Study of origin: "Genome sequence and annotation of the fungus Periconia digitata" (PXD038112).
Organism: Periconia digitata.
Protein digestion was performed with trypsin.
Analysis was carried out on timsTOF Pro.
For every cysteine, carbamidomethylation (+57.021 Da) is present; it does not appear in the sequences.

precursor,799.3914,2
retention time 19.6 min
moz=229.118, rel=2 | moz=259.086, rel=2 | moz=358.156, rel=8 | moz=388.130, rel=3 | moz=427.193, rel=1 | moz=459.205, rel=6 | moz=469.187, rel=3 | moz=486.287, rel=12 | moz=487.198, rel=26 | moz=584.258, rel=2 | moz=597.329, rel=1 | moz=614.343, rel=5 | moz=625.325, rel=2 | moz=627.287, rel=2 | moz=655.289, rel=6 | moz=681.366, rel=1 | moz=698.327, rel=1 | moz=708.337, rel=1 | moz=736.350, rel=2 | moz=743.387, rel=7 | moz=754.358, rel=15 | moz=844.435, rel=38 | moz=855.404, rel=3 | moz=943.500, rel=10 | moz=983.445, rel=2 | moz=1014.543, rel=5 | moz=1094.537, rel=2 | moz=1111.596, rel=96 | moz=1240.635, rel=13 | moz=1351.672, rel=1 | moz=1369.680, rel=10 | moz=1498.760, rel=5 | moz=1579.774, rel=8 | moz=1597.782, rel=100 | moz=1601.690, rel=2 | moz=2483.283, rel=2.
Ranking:
1. VEEEPAVTEQPEIK	very high
Chemical formula: C69H112N16O27
Monoisotopic mass: 1596.7883 Da
Mass error: -12.5 ppm
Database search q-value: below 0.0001
Residues the ladder does not order: V1-E2, P11-K14
Fragment annotation:
moz=229.118, rel=2, assignment=b2 | moz=259.086, rel=2, assignment=? | moz=358.156, rel=8, assignment=b3 | moz=388.130, rel=3, assignment=internal-EEE | moz=427.193, rel=1, assignment=? | moz=459.205, rel=6, assignment=a4 | moz=469.187, rel=3, assignment=b4-H2O | moz=486.287, rel=12, assignment=y4 | moz=487.198, rel=26, assignment=b4 | moz=584.258, rel=2, assignment=b5 | moz=597.329, rel=1, assignment=y5-NH3 | moz=614.343, rel=5, assignment=y5 | moz=625.325, rel=2, assignment=? | moz=627.287, rel=2, assignment=? | moz=655.289, rel=6, assignment=b6 | moz=681.366, rel=1, assignment=? | moz=698.327, rel=1, assignment=? | moz=708.337, rel=1, assignment=? | moz=736.350, rel=2, assignment=b7-H2O | moz=743.387, rel=7, assignment=y6 | moz=754.358, rel=15, assignment=b7 | moz=844.435, rel=38, assignment=y7 | moz=855.404, rel=3, assignment=b8 | moz=943.500, rel=10, assignment=y8 | moz=983.445, rel=2, assignment=? | moz=1014.543, rel=5, assignment=y9 | moz=1094.537, rel=2, assignment=? | moz=1111.596, rel=96, assignment=y10 | moz=1240.635, rel=13, assignment=y11 | moz=1351.672, rel=1, assignment=y12-H2O | moz=1369.680, rel=10, assignment=y12 | moz=1498.760, rel=5, assignment=? | moz=1579.774, rel=8, assignment=? | moz=1597.782, rel=100, assignment=precursor | moz=1601.690, rel=2, assignment=? | moz=2483.283, rel=2, assignment=?.